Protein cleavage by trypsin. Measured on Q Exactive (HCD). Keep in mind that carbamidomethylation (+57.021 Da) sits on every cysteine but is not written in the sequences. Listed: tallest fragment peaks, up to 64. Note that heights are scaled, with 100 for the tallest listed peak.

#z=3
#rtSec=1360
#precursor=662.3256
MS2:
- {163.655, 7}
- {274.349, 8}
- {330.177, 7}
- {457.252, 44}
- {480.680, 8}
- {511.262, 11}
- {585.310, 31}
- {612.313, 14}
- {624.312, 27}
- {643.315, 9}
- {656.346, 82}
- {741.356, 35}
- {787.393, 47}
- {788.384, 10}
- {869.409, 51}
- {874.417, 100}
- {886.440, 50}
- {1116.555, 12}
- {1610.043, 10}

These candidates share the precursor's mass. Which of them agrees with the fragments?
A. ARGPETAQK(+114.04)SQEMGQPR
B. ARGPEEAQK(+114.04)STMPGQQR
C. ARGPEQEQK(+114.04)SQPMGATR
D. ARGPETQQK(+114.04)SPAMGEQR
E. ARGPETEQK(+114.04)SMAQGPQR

E
The number of matched b and y ions is 3 for A, 2 for B, 1 for C, 3 for D and 10 for E.

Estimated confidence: high, 99%
Matched peaks: 330.177 = internal K(+114.04)S, 457.252 = y4, 511.262 = b5, 585.310 = y5, 612.313 = b6, 656.346 = y6, 741.356 = b7, 787.393 = y7, 869.409 = b8, 874.417 = y8, 1116.555 = y9